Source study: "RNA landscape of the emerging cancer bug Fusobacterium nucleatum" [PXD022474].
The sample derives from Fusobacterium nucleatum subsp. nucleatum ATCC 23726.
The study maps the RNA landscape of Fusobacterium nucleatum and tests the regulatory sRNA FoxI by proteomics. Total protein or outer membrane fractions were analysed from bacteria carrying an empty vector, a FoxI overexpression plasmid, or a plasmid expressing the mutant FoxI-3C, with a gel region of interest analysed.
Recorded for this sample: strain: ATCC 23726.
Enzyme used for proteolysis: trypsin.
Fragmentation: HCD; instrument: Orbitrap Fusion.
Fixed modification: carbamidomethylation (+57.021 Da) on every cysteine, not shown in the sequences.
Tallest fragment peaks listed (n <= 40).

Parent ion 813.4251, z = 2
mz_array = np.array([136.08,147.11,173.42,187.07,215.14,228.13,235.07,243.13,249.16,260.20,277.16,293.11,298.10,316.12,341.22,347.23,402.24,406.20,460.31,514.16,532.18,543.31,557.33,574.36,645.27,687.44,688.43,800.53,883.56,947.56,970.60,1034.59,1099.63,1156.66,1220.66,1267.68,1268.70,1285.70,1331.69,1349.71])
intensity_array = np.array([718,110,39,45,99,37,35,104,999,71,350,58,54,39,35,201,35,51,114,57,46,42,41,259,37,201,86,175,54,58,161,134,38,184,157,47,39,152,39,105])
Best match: YLEGESM(+15.99)LLNLSLK [high]
Modifications: oxidation on M7
Mass error: -1.6 ppm
Cleavages seen: 11 of 13
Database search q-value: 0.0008
Order taken from the database: Y1-L2, G4-E5
Peak assignments:
136.08: imm(Y)
147.11: y1
187.07: int EG
215.14: int LE-CO
228.13: int LN
235.07: int SM(+15.99)
243.13: int LE
249.16: a2
260.20: y2
277.16: b2
298.10: int EGE-H2O
316.12: int EGE
341.22: int LLN
347.23: y3
406.20: b3
460.31: y4
557.33: y5-NH3
574.36: y5
687.44: y6
800.53: y7
883.56: y8-CH4SO
947.56: y8
970.60: y9-CH4SO
1034.59: y9
1156.66: y11-CH4SO
1220.66: y11
1285.70: y12-CH4SO
1331.69: y12-H2O
1349.71: y12